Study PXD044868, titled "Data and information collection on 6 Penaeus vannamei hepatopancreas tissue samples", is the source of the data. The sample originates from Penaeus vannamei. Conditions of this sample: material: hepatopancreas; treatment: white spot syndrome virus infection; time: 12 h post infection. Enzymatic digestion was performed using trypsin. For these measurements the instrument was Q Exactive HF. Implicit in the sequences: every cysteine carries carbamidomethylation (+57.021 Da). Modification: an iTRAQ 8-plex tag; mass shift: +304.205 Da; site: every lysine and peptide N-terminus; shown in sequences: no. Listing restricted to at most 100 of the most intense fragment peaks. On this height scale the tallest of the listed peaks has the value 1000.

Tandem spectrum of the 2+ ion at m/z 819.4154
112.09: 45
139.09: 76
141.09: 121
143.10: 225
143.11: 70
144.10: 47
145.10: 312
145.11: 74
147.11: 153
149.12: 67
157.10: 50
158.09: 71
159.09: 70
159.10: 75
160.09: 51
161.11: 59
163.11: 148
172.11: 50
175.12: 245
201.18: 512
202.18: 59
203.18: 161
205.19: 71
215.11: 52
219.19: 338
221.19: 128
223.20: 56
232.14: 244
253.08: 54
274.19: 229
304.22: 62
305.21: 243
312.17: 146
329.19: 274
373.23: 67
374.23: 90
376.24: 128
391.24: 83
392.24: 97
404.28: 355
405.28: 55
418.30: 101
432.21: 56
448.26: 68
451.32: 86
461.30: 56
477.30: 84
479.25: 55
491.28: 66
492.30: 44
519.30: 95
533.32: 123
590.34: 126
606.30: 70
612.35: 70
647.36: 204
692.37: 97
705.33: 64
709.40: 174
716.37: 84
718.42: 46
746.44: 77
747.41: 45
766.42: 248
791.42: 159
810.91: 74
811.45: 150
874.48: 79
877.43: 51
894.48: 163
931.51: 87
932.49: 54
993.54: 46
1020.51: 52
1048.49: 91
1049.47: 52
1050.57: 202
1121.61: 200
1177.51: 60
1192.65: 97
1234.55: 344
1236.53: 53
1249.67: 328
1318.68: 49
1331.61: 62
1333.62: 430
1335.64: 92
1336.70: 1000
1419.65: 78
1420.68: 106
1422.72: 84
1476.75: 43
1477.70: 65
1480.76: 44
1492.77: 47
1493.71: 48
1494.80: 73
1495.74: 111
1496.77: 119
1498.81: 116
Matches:
  VGETNQSWAEGR	99%
Modified residues: only the fixed ones | Mass error: +3.1 ppm | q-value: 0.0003 | Species: Penaeus vannamei
Peak identities:
- 112.09: R-NH3 immonium
- 158.09: y1-NH3
- 159.09: W immonium
- 175.12: y1
- 215.11: y2-NH3
- 232.14: y2
- 305.21: tag ion
- 404.28: b1
- 432.21: y4
- 461.30: b2
- 590.34: b3
- 705.33: y6
- 810.91: precursor-NH3^2
- 1020.51: b7
- 1048.49: y9
- 1177.51: y10
- 1234.55: y11